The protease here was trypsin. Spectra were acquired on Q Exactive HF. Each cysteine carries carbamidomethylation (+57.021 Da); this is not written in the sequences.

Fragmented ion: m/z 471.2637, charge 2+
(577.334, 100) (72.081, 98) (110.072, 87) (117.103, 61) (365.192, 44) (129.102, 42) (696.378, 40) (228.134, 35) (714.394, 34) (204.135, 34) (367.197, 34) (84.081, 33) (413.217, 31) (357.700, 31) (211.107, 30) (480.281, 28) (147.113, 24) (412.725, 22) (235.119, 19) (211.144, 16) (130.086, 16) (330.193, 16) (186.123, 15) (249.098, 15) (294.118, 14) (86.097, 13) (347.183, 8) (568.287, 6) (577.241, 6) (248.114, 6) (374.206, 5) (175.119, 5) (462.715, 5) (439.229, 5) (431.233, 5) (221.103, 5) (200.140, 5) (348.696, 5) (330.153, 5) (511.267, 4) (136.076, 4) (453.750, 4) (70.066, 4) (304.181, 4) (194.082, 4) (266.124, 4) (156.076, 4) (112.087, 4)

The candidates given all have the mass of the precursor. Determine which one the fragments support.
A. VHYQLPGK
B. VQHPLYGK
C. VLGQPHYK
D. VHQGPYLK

B, that is, VQHPLYGK.

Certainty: 99%
Ions assigned:
70.066  imm(P)
72.081  imm(V)
84.081  imm(K-NH3)
86.097  imm(L/I)
110.072  imm(H)
129.102  y1-H2O+
130.086  y1-NH3+
136.076  imm(Y)
147.113  y1+
186.123  y2-H2O+
200.140  a2+
204.135  y2+
211.107  b2-NH3+
211.144  int PL
228.134  b2+
235.119  int HP
266.124  int QH
347.183  b3-H2O+
357.700  y6++
365.192  b3+
367.197  y3+
374.206  int PLY
413.217  y7-NH3++
480.281  y4+
511.267  int HPLY
577.334  y5+
714.394  y6+